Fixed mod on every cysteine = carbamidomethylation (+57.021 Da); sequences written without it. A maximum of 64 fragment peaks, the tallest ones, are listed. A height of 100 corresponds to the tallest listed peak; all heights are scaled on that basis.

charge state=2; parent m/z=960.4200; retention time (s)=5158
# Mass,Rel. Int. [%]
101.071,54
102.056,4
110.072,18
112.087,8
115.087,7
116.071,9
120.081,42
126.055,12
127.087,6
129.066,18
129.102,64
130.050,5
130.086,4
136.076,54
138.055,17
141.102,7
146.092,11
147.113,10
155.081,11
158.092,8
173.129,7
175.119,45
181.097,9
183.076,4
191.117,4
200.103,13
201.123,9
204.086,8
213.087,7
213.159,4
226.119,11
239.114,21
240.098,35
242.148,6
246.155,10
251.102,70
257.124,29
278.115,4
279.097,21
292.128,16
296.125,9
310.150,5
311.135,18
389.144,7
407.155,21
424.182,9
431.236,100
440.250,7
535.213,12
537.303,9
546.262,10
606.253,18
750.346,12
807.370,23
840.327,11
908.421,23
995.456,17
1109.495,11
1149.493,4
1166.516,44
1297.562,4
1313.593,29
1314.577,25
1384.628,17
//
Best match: DYQQAFGNSTGGFDGQAR as its M+1 isotope
Certainty: very likely, 90%
Other candidates: none close
PTMs: none | Molecular formula: C81H115N25O30 | Explained intensity: 63% | Backbone bonds with an ion: 14 of 17 | Measured neutral mass: 1918.825 Da (M+1 peak)
Fragment annotation: imm. Q = 101.071, imm. R-NH3 = 112.087, imm. F = 120.081, imm. Y = 136.076, y_1-NH3 = 158.092, y_1 = 175.119, internal QA = 200.103, y_2 = 246.155, a_2 = 251.102, internal QQ = 257.124, b_2 = 279.097, internal YQ = 292.128, b_3-H2O = 389.144, b_3 = 407.155, y_4 = 431.236, b_4 = 535.213, y_5 = 546.262, b_5 = 606.253, y_7 = 750.346, y_8 = 807.370, y_9 = 908.421, y_10 = 995.456, y_11 = 1109.495, y_12-NH3 = 1149.493, y_12 = 1166.516, y_13 = 1313.593, y_14 = 1384.628

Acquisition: Sample organism: Homo sapiens. Conditions of this sample: material: peripheral blood mononuclear cells; treatment: untreated control; extract: nuclear proteins; method: Q Exactive LC-MS/MS. Precursor fragmentation: HCD.